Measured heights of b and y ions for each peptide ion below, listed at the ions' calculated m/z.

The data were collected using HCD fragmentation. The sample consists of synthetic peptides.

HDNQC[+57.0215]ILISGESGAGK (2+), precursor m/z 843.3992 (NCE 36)
147.113/29 "y1"
204.134/72 "y2"
253.093/100 "b2"
275.171/36 "y3"
332.193/54 "y4"
367.136/15 "b3"
419.225/78 "y5"
495.195/30 "b4"
548.267/6 "y6"
605.289/41 "y7"
655.225/48 "b5"
692.321/90 "y8"
768.309/58 "b6"
805.405/45 "y9"
881.393/74 "b7"
918.489/41 "y10"
994.477/34 "b8"
1031.573/13 "y11"
1081.510/5 "b9"
1191.604/7 "y12"
1433.705/5 "y14"

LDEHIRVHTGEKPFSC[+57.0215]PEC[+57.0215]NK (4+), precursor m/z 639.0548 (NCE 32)
147.113/38 "y1"
229.118/37 "b2"
261.156/13 "y2"
324.145/21 "y5^2+"
404.160/11 "y6^2+"
421.186/23 "y3"
495.220/16 "b4"
500.770/19 "b8^2+"
553.958/18 "b14^3+"
569.736/19 "y9^2+"
608.304/14 "b5"
636.312/24 "b16^3+"
644.326/23 "b11^2+"
647.282/100 "y5"
687.000/31 "y17^3+"
711.678/24 "b18^3+"
732.686/48 "y18^3+"
775.700/34 "y19^3+"
777.340/16 "y13^2+"
807.312/23 "y6"
814.043/59 "y20^3+"
894.344/41 "y7"
1138.466/24 "y9"

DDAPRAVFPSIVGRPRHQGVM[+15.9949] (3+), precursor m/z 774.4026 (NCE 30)
166.053/45 "y1"
231.061/22 "b2"
265.122/25 "y2"
555.252/10 "b5"
587.261/19 "y5"
725.391/100 "y13^2+"
741.397/56 "b14^2+"
798.925/17 "y14^2+"
840.414/21 "y7"
848.459/20 "y15^2+"
867.974/19 "b16^2+"
872.426/15 "b8"
883.978/20 "y16^2+"
1056.511/21 "b10"

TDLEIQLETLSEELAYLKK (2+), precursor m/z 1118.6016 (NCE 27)
275.208/21 "y2"
330.166/29 "b3"
388.292/26 "y3"
459.209/100 "b4"
551.355/30 "y4"
572.293/52 "b5"
622.392/21 "y5"
700.351/35 "b6"
735.476/14 "y6"
813.435/35 "b7"
832.959/10 "y14^2+"
864.519/13 "y7"
889.501/31 "y15^2+"
942.478/25 "b8"
993.562/20 "y8"
1010.564/25 "y17^2+"
1043.526/21 "b9"
1080.594/68 "y9"
1193.678/34 "y10"
1294.725/57 "y11"
1423.768/82 "y12"
1536.852/57 "y13"
1664.911/62 "y14"
1777.995/25 "y15"

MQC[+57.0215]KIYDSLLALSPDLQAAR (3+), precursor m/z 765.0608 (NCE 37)
175.119/47 "y1"
246.156/4 "y2"
260.106/16 "b2"
317.193/8 "y3"
385.711/16 "y7^2+"
420.137/10 "b3"
429.227/8 "y8^2+"
445.252/11 "y4"
470.207/3 "b7^2+"
513.723/7 "b8^2+"
548.232/8 "b4"
558.336/65 "y5"
570.265/7 "b9^2+"
626.807/3 "b10^2+"
661.316/14 "b5"
662.325/5 "b11^2+"
673.363/17 "y6"
770.416/100 "y7"
824.379/6 "b6"
857.448/78 "y8"
939.406/4 "b7"
970.532/41 "y9"
1026.438/12 "b8"
1041.569/34 "y10"
1139.522/17 "b9"
1154.653/9 "y11"

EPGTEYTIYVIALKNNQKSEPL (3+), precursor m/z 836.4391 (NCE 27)
132.102/7 "y1"
227.103/5 "b2"
229.155/92 "y2"
573.324/8 "y5"
621.346/10 "y11^2+"
677.888/13 "y12^2+"
727.422/13 "y13^2+"
808.954/29 "y14^2+"
815.426/8 "y7"
865.496/22 "y15^2+"
916.020/56 "y16^2+"
929.469/12 "y8"
997.552/100 "y17^2+"
1057.564/13 "y9"
1062.073/37 "y18^2+"
1140.081/8 "b20^2+"
1141.107/18 "y20^2+"
1170.648/11 "y10"
1241.685/15 "y11"
1354.769/11 "y12"

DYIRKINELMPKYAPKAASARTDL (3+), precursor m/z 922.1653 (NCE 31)
279.098/6 "b2"
466.762/5 "y9^2+"
515.288/27 "y10^2+"
516.777/3 "b8^2+"
548.283/7 "b4"
550.807/10 "y11^2+"
573.319/9 "b9^2+"
575.315/3 "y5"
632.338/9 "y12^2+"
638.840/8 "b10^2+"
662.347/7 "y6"
676.378/3 "b5"
687.366/6 "b11^2+"
696.386/3 "y13^2+"
733.384/16 "y7"
744.912/68 "y14^2+"
751.413/16 "b12^2+"
789.462/4 "b6"
804.421/25 "y8"
810.432/8 "y15^2+"
832.945/29 "b13^2+"
866.974/8 "y16^2+"
868.464/79 "b14^2+"
903.505/5 "b7"
932.516/10 "y9"
981.037/4 "b16^2+"
988.517/3 "y18^2+"
1016.556/7 "b17^2+"
1029.569/100 "y10"
1032.547/11 "b8"
1052.075/3 "b18^2+"
1100.606/35 "y11"
1109.107/4 "y20^2+"
1145.631/10 "b9"
1263.669/18 "y12"
1276.672/46 "b10"
1391.764/3 "y13"
1488.817/7 "y14"

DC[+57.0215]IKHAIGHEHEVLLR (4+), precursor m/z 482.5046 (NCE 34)
175.119/65 "y1"
201.147/3 "y3^2+"
276.065/54 "b2"
288.203/26 "y2"
327.655/23 "b5^2+"
344.858/3 "y8^3+"
363.174/16 "b6^2+"
363.865/3 "y9^3+"
383.732/46 "y6^2+"
389.149/6 "b3"
401.287/57 "y3"
401.560/6 "y10^3+"
419.716/2 "b7^2+"
425.239/9 "y11^3+"
433.540/14 "b11^3+"
448.253/12 "y7^2+"
470.925/69 "y12^3+"
476.554/17 "b12^3+"
500.355/69 "y4"
513.623/23 "y13^3+"
516.783/29 "y8^2+"
545.294/100 "y9^2+"
551.318/24 "y14^3+"
581.277/16 "b10^2+"
604.661/17 "y15^3+"
629.398/60 "y5"
637.354/47 "y11^2+"
649.807/13 "b11^2+"
654.303/7 "b5"
705.884/34 "y12^2+"
714.328/10 "b12^2+"
725.340/14 "b6"
763.862/3 "b13^2+"
766.457/28 "y6"
769.931/3 "y13^2+"
895.500/18 "y7"
1089.580/4 "y9"
1202.664/2 "y10"

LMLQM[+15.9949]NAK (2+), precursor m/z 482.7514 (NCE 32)
147.113/10 "y1"
245.132/53 "b2"
304.147/2 "y5^2+"
332.193/12 "y3"
358.216/2 "b3"
360.689/15 "y6^2+"
426.209/7 "y7^2+"
479.228/30 "y4"
486.274/1 "b4"
607.287/37 "y5"
720.371/100 "y6"
851.411/26 "y7"

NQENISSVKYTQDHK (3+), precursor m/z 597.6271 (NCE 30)
147.113/13 "y1"
243.109/35 "b2"
284.172/47 "y2"
372.151/10 "b3"
396.188/7 "y6^2+"
399.199/2 "y3"
460.235/6 "y7^2+"
509.769/3 "y8^2+"
527.257/2 "y4"
553.285/10 "y9^2+"
596.801/64 "y10^2+"
628.305/13 "y5"
653.344/21 "y11^2+"
710.365/55 "y12^2+"
774.886/100 "y13^2+"
791.368/29 "y6"
838.916/8 "y14^2+"
919.463/20 "y7"
1018.532/2 "y8"
1105.564/5 "y9"
1192.596/10 "y10"

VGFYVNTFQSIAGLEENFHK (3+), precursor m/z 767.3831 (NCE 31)
147.113/10 "y1"
157.097/17 "b2"
284.172/22 "y2"
304.166/63 "b3"
402.188/3 "y6^2+"
431.240/11 "y3"
458.730/7 "y7^2+"
467.229/38 "b4"
487.241/16 "y8^2+"
522.759/23 "y9^2+"
545.283/17 "y4"
566.297/13 "b5"
579.301/4 "y10^2+"
622.817/5 "y11^2+"
674.326/25 "y5"
680.340/6 "b6"
686.846/7 "y12^2+"
760.381/14 "y13^2+"
781.388/7 "b7"
803.368/38 "y6"
810.904/13 "y14^2+"
867.926/34 "y15^2+"
916.452/18 "y7"
917.460/34 "y16^2+"
928.456/4 "b8"
973.474/88 "y8"
998.992/15 "y17^2+"
1044.511/100 "y9"
1056.515/4 "b9"
1072.526/4 "y18^2+"
1101.037/9 "y19^2+"
1143.547/7 "b10"
1157.595/18 "y10"
1244.627/36 "y11"
1372.686/11 "y12"
1384.690/1 "b13"
1519.754/6 "y13"
1620.802/2 "y14"
1734.845/2 "y15"

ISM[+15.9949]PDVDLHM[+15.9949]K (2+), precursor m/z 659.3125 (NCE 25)
147.113/1 "y1"
201.123/2 "b2"
294.148/3 "y2"
348.159/4 "b3"
431.207/2 "y3"
485.737/5 "y8^2+"
544.291/3 "y4"
559.254/17 "y9^2+"
602.770/11 "y10^2+"
659.307/100 "b6"
659.318/100 "y5"
758.387/2 "y6"
774.334/1 "b7"
873.413/2 "y7"
887.418/1 "b8"
970.466/45 "y8"
1024.477/1 "b9"
1204.534/1 "y10"

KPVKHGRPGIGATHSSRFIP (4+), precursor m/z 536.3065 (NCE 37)
116.071/82 "y1"
226.155/9 "b2"
325.223/23 "b3"
422.227/19 "y7^2+"
535.833/12 "b10^2+"
563.969/19 "y16^3+"
589.668/19 "b17^3+"
599.862/14 "b12^2+"
606.668/35 "y17^3+"
619.356/36 "y5"
638.690/15 "b18^3+"
639.690/25 "y18^3+"
650.386/16 "b13^2+"
672.041/65 "y19^3+"
676.385/10 "b19^3+"
706.388/100 "y6"
776.921/40 "y15^2+"
843.447/20 "y7"
845.450/84 "y16^2+"
909.498/54 "y17^2+"

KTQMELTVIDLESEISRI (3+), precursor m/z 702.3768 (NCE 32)
132.102/10 "y1"
288.203/18 "y2"
358.208/6 "b3"
375.235/36 "y3"
416.715/7 "b7^2+"
466.250/6 "b8^2+"
488.319/34 "y4"
522.792/6 "b9^2+"
580.305/9 "b10^2+"
617.362/24 "y5"
618.292/10 "b5"
636.847/4 "b11^2+"
704.394/100 "y6"
731.376/23 "b6"
832.423/39 "b7"
833.436/67 "y7"
931.492/64 "b8"
946.520/21 "y8"
987.514/12 "b17^2+"
1044.576/12 "b9"
1061.547/41 "y9"
1159.603/42 "b10"
1174.631/10 "y10"
1272.687/6 "b11"